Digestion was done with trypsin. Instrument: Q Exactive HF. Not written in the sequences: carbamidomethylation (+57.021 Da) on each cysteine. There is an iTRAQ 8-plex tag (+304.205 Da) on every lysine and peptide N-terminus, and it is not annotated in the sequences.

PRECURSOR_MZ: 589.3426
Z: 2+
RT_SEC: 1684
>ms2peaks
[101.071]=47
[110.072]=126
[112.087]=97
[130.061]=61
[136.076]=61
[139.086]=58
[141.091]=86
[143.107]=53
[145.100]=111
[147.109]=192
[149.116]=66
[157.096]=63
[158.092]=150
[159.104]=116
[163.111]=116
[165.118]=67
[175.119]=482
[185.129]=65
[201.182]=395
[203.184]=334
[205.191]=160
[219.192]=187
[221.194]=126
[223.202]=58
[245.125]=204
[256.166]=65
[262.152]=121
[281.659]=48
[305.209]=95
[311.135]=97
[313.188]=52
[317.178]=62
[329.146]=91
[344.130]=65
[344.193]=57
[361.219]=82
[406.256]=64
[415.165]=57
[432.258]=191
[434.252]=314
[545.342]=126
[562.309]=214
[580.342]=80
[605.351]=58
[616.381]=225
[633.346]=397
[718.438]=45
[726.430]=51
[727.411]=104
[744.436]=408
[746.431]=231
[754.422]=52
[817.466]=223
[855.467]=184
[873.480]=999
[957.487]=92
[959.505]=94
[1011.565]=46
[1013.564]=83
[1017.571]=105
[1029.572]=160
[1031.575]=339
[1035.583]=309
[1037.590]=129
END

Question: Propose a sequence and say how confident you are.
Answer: EQALAVSR, probability 99%

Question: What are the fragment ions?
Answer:
  175.119 y(1)
  262.152 y(2)
  361.219 y(3)
  432.258 y(4)
  545.342 y(5)
  616.381 y(6)
  744.436 y(7)
  434.252 b(1)
  562.309 b(2)
  633.346 b(3)
  746.431 b(4)
  817.466 b(5)
  158.092 y(1)-17
  245.125 y(2)-17
  344.193 y(3)-17
  726.430 y(7)-18
  727.411 y(7)-17
  406.256 a(1)
  605.351 a(3)
  718.438 a(4)
  580.342 precursor-18(2+)
  256.166 int. ALA
  313.188 int. QAL
  101.071 imm Q
  112.087 imm R-17

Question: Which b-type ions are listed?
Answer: b1, b2, b3, b4 and b5.